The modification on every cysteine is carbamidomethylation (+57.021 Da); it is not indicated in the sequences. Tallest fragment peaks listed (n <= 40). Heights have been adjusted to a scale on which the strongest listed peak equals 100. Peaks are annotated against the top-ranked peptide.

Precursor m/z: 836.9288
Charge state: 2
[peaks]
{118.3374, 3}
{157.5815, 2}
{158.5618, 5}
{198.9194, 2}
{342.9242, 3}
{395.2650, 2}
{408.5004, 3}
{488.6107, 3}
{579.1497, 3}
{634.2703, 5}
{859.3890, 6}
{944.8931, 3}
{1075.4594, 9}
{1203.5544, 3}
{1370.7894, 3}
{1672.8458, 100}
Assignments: 634.2703 = y5 | 859.3890 = y7 | 1075.4594 = y9 | 1203.5544 = y10 | 1672.8458 = precursor
Candidates: {"LSVVAKSEPQDEQSR": "90%"}
Modified residues: none | Molecular formula: C69H117N21O27 | Calculated monoisotopic mass: 1671.8428 Da | Precursor error: +0.2 ppm | Source protein: Chemotaxis protein CheA (cheA, P07363) | Position in protein: 141-155 | Taxon: Escherichia coli | Precursor neutral mass: 1671.843 Da | Order taken from the database: L1-A5, S7-E8, P9-Q10, D11-R15

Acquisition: This sample is of Escherichia coli origin. Minicells purified and lysed; anti-GFP pull-down of MS2-GFP-bound mRNA-protein complexes; on-bead trypsin digestion, C18 stage tips; nano-UPLC (Easy-nLC1000) 240-min gradient on Q Exactive Plus, HCD; MaxQuant/Perseus analysis. Recorded for this sample: strain: chi1488 (minicell-producing); material: minicells (cell poles); extract: anti-GFP pull-down of MS2-GFP-bound RNA, on-bead tryptic digest. Digestion: trypsin. Recorded on Q Exactive Plus. Peaks come from MaxQuant's processed lists, in which most multiply charged fragments are given as 1+.